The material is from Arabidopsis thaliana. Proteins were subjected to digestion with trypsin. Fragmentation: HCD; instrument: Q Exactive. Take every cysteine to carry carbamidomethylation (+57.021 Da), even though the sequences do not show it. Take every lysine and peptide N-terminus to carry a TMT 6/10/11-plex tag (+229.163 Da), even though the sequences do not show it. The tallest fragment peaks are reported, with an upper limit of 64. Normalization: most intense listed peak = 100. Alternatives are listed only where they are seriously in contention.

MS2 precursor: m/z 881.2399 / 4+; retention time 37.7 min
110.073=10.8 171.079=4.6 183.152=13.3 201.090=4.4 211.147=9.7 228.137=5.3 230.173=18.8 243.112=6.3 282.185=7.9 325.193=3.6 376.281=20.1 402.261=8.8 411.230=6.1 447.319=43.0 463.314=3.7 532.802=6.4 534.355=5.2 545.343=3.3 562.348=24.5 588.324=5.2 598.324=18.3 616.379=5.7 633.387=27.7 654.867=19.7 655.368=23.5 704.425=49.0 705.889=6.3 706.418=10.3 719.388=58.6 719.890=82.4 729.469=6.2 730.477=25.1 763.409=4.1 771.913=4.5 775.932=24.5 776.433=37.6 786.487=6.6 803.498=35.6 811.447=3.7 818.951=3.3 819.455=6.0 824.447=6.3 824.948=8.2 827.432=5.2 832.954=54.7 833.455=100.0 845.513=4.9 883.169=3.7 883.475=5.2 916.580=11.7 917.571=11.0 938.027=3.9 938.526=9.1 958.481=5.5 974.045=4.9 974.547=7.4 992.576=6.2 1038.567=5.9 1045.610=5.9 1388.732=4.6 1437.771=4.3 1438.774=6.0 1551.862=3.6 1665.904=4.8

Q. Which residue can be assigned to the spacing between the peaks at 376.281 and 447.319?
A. The spacing of 71.038 matches alanine (A), whose residue mass is 71.037.

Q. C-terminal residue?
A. The residue is lysine (K).

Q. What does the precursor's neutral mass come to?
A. Result 3520.930 Da; calc: (m/z − 1.00728) × 4.

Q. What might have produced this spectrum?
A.
1. KTDCTMLEINPLAETSTNQLVAADAK (99%)

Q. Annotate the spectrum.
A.
376.281,y1
447.319,y2
562.348,y3
633.387,y4
704.425,y5
916.580,y7
824.447,y14++
402.261,b3++
532.802,b5++
598.324,b6++
654.867,b7++
1437.771,b8
719.388,b8++
775.932,b9++
832.954,b10++
938.027,b12++
786.487,b3-NH3
183.152,internal PL-CO
201.090,internal AE
211.147,internal PL
228.137,internal IN
243.112,internal NQ
282.185,internal PLA
325.193,internal INP
411.230,internal PLAE
230.173,intact tag
655.368,b7++ M+1
719.890,b8++ M+1
776.433,b9++ M+1
824.948,y14++ M+1
833.455,b10++ M+1
917.571,y7 M+1
1438.774,b8 M+1

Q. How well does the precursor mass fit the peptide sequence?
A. Using the theoretical m/z of 881.2254, one obtains an error of +16.4 ppm.

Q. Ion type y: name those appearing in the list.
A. y1, y2, y3, y4, y5, y7 and y14.

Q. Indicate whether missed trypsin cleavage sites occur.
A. Total missed: 1 (after K1).